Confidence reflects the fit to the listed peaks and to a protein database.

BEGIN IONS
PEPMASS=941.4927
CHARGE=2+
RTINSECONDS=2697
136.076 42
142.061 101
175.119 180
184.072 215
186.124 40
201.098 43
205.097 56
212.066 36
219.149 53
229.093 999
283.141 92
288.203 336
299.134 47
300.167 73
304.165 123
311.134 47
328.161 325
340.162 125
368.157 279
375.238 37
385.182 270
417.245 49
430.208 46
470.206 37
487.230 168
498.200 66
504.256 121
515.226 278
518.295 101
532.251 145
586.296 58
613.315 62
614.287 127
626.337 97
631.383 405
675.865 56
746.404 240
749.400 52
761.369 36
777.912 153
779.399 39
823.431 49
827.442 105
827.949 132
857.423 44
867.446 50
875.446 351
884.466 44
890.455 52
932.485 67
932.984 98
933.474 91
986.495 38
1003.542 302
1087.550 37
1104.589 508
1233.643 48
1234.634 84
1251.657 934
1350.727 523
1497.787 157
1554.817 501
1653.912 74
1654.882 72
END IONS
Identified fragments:
y1: 175.119
a2: 201.098
int GF: 205.097
b2-NH3: 212.066
b2: 229.093
y2: 288.203
a3: 300.167
int VGF: 304.165
b3-NH3: 311.134
b3: 328.161
b4-NH3: 368.157
b4: 385.182
y3: 417.245
a5: 504.256
b5-NH3: 515.226
y4: 518.295
b5: 532.251
b6-NH3: 614.287
y10 2+: 626.337
y5: 631.383
y11 2+: 675.865
y6: 746.404
y12 2+: 749.400
y13 2+: 777.912
y14 2+: 827.442
y14 2+ isotope: 827.949
y7: 875.446
y15 2+: 884.466
precursor-H2O 2+: 932.485
precursor-NH3 2+: 932.984
y8: 1003.542
y9: 1104.589
y10-H2O: 1233.643
y10-NH3: 1234.634
y10: 1251.657
y11: 1350.727
y12: 1497.787
y13: 1554.817
Putative IDs: {"(+57.02)-GNVGFVFTKEDLTEIR": 0.60}

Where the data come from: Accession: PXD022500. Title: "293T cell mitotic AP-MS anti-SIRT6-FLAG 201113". The sample material stems from Homo sapiens. Recorded for this sample: strain: HEK293T; material: cells; treatment: paclitaxel (mitotic arrest); time: mitosis; medium: DMEM with 10% fetal bovine serum; extract: anti-FLAG immunoprecipitation, in-gel digest. The proteins had been digested by trypsin. These are HCD spectra acquired on Q Exactive HF.